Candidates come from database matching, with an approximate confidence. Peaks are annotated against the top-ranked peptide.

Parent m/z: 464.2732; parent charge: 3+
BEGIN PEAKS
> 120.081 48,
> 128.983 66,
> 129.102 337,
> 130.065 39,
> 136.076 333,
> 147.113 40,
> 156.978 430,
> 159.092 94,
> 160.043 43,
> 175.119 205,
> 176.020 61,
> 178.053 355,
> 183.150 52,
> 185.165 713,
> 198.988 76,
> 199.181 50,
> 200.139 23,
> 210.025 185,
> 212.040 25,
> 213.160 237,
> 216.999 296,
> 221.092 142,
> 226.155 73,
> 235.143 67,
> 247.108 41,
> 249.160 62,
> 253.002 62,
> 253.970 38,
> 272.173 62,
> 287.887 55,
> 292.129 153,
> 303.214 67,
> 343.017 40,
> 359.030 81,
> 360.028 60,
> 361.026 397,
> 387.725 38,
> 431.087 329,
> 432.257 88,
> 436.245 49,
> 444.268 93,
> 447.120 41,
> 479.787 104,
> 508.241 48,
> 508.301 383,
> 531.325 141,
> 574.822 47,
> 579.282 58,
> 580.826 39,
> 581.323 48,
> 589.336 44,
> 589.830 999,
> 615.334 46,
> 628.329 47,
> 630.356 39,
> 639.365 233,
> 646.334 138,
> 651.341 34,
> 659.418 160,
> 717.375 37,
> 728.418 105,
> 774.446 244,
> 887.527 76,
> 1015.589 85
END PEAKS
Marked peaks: [(136.08, "imm(Y)"), (175.12, "y1"), (185.17, "a2"), (213.16, "b2"), (221.09, "int YG"), (292.13, "int YGA"), (387.73, "y6++"), (432.26, "y3"), (444.27, "y7++"), (479.79, "y8++"), (508.30, "y9++"), (531.33, "y4"), (580.83, "y10-H2O++"), (581.32, "y10-NH3++"), (589.83, "y10++"), (630.36, "y11-H2O++"), (639.37, "y11++"), (659.42, "y5"), (774.45, "y6"), (887.53, "y7"), (1015.59, "y9")]
Peptide matches: {"IVYGALDKVKER": "confident, 99%"}
Modifications: none
Molecular formula: C63H107N17O18
Calculated monoisotopic mass: 1389.7980 Da
Precursor error: -0.2 ppm
Explained intensity: 51%
Backbone bonds with an ion: 10 of 11
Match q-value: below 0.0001
Protein match: Small ribosomal subunit protein uS7 (rpsG, Q9HWD1)
Protein's organism: Pseudomonas aeruginosa
Observed mass: 1389.798 Da
Order not shown by the fragments: K10-E11

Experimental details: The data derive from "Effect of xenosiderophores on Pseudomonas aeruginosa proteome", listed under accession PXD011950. The biological material was derived from Pseudomonas aeruginosa PAO1. Sample details: strain: PAO1; material: cell lysate; medium: iron-starvation medium. Digest: trypsin. Measurements were performed with Q Exactive as the instrument.